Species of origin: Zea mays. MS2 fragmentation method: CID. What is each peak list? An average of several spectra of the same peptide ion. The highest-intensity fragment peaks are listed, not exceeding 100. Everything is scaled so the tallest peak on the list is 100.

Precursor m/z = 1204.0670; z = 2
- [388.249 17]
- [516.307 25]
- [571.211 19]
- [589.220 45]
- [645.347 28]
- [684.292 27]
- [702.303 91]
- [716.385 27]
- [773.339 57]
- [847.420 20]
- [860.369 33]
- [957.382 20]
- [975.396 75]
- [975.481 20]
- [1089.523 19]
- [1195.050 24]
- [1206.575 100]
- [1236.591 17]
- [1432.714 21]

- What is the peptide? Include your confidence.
  EMAEQIASDPVFNQMAEQLQK
Probability: 99%
Alternatives: nothing close

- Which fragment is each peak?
  388.249 = y3, 516.307 = y4, 645.347 = y5, 716.385 = y6, 847.420 = y7, 975.481 = y8, 1089.523 = y9, 1236.591 = y10, 1432.714 = y12, 589.220 = b5, 702.303 = b6, 773.339 = b7, 860.369 = b8, 975.396 = b9, 571.211 = b5-H2O, 684.292 = b6-H2O, 957.382 = b9-H2O, 1195.050 = prec-H2O++

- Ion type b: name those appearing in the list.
  b5, b6, b7, b8 and b9.

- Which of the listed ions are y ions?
  y3, y4, y5, y6, y7, y8, y9, y10 and y12.

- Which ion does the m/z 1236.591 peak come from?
  At m/z 1236.591 the ion is y10, which denotes the last 10 residues (FNQMAEQLQK), charge 1+.